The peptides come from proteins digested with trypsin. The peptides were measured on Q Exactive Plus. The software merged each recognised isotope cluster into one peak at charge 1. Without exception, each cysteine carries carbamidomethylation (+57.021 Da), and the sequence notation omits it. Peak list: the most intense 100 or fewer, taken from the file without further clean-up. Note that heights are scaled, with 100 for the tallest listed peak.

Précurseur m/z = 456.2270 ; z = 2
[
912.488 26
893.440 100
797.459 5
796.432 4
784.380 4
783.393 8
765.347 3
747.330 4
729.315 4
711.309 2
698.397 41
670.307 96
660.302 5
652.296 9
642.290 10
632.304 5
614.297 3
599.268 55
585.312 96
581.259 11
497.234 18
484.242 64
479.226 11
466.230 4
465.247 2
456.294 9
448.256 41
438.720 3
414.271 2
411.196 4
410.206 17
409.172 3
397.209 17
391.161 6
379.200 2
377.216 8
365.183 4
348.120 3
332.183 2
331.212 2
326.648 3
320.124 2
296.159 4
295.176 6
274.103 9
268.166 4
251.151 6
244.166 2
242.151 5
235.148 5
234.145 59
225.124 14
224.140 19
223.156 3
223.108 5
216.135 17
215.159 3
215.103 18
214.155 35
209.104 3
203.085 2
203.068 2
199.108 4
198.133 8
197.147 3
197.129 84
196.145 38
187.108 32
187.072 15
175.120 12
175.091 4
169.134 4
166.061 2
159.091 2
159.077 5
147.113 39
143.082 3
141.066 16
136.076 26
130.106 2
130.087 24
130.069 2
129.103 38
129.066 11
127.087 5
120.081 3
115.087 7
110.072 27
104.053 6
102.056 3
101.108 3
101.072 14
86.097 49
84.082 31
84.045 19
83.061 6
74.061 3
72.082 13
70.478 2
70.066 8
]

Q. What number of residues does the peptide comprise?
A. It contains 8 residues.

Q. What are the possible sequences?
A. QLADSYSK
Confidence: very strong
Close rivals: none found

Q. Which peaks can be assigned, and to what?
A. 147.113 y1 +K | 234.145 y2 +S | 397.209 y3 +Y | 484.242 y4 +S | 599.268 y5 +D | 670.307 y6 +A | 783.393 y7 +L | 242.151 b2 +QL | 765.347 b7 | 129.103 y1-H2O | 130.087 y1-NH3 | 216.135 y2-H2O | 379.200 y3-H2O | 466.230 y4-H2O | 581.259 y5-H2O | 652.296 y6-H2O | 326.648 y6-H2O 2+ | 224.140 b2-H2O | 225.124 b2-NH3 | 295.176 b3-H2O | 296.159 b3-NH3 | 410.206 b4-H2O | 497.234 b5-H2O | 660.302 b6-H2O | 747.330 b7-H2O | 101.072 a1 | 214.155 a2 | 159.077 int. AD-CO | 187.072 int. AD | 203.068 int. DS | 274.103 int. ADS | 84.045 immonium Q-NH3 | 84.082 immonium K-NH3 | 86.097 immonium L/I | 101.108 immonium K | 136.076 immonium Y | 130.106 y1-H2O isotope | 215.159 a2 isotope | 235.148 y2 isotope